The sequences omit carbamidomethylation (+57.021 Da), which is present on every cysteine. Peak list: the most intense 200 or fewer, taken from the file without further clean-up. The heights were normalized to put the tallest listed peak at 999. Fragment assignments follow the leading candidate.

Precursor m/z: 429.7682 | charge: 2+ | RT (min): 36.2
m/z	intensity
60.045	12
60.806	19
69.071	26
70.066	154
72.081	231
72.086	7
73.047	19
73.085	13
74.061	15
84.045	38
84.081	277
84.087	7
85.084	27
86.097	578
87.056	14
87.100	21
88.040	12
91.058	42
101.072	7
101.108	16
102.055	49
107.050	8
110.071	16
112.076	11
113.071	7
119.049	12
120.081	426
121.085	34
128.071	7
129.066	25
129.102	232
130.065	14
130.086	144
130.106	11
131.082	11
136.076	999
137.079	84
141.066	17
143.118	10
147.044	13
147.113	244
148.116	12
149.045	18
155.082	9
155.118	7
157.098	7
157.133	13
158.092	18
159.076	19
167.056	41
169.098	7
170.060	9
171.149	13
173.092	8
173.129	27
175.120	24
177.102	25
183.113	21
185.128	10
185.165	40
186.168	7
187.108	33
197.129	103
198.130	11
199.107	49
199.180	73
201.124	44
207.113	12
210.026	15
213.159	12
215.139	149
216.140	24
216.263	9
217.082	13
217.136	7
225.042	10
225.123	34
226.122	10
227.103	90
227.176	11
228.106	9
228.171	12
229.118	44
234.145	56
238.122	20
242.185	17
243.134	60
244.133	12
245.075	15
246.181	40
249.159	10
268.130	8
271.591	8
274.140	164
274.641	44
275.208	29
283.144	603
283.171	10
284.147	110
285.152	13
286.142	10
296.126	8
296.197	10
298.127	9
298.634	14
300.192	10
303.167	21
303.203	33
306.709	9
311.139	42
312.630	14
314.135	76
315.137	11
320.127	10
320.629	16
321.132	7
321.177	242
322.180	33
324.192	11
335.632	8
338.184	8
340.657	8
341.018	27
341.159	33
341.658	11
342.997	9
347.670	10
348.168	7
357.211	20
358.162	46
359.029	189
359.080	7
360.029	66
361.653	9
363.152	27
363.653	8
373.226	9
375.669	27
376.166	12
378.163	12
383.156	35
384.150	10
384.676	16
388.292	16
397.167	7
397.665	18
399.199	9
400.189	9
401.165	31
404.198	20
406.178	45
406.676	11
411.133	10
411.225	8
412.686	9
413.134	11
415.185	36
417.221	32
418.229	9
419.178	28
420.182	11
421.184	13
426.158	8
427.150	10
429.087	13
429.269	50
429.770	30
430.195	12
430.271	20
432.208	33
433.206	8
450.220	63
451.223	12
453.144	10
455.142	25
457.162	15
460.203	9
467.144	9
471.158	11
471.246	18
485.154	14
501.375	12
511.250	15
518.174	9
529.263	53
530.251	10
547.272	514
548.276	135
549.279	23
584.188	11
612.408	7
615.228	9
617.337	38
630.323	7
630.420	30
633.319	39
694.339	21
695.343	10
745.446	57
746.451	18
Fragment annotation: 147.113 y1 | 275.208 y2 | 388.292 y3 | 501.375 y4 | 630.420 y5 | 745.446 y6 | 373.226 y6^2 | 229.118 b2 | 358.162 b3 | 471.246 b4 | 129.102 y1-H2O | 130.086 y1-NH3 | 612.408 y5-H2O | 306.709 y5-H2O^2 | 201.124 a2 | 429.770 precursor^2 | 84.045 immonium E-H2O | 84.081 immonium K-NH3 | 86.097 immonium L/I | 88.040 immonium D | 101.108 immonium K | 102.055 immonium E | 85.084 immonium K-NH3 isotope | 87.100 immonium L/I isotope | 130.106 y1-H2O isotope | 148.116 y1 isotope | 430.271 precursor^2 isotope | 746.451 y6 isotope
Candidate peptides:
* IDELLKK [95%]
Mods: none; Monoisotopic mass: 857.5222 Da; Protein: Ribosome-binding factor A (rbfA, D8DT41); Position in protein: 105-111; Observed mass: 857.522 Da; Order not shown by the fragments: none
Apparently also in the isolation window: YFPESSK, 2+, precursor 429.21. Ions: 234.145 y2 | 311.139 b2 | 321.177 y3 | 450.220 y4 | 547.272 y5 | 694.339 y6

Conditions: The sample was obtained from Segatella baroniae B14. Conditions of this sample: strain: B14; material: cells; medium: M2-B. Enzyme: trypsin. Instrument and fragmentation method: Q Exactive HF, HCD.